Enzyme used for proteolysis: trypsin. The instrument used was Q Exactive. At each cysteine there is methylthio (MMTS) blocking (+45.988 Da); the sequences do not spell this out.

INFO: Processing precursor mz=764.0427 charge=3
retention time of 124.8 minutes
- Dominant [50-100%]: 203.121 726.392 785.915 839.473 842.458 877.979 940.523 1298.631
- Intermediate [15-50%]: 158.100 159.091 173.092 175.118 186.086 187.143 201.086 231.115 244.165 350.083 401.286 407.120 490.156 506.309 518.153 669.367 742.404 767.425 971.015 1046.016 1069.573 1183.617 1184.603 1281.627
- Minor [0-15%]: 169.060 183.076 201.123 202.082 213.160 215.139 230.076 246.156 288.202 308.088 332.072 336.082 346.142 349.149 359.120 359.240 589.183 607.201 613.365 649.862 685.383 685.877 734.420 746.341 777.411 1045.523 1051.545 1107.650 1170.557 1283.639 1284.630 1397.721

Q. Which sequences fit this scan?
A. EACWAISNASSGGLQRPDIIR
Certainty: 99%
Other possibilities: none in contention

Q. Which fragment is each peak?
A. {"159.09": "imm. W", "173.09": "a2", "175.12": "y1", "183.08": "b2-H2O", "201.09": "b2", "202.08": "int SGG", "288.20": "y2", "332.07": "b3-H2O", "350.08": "b3", "401.29": "y3", "407.12": "int ACW", "518.15": "b4-H2O", "589.18": "b5-H2O", "607.20": "b5", "613.37": "y5", "649.86": "y12^2", "685.38": "y13^2", "742.40": "y14^2", "777.41": "y15-NH3^2", "785.92": "y15^2", "842.46": "y16^2", "877.98": "y17^2", "971.02": "y18^2", "1045.52": "y19^2"}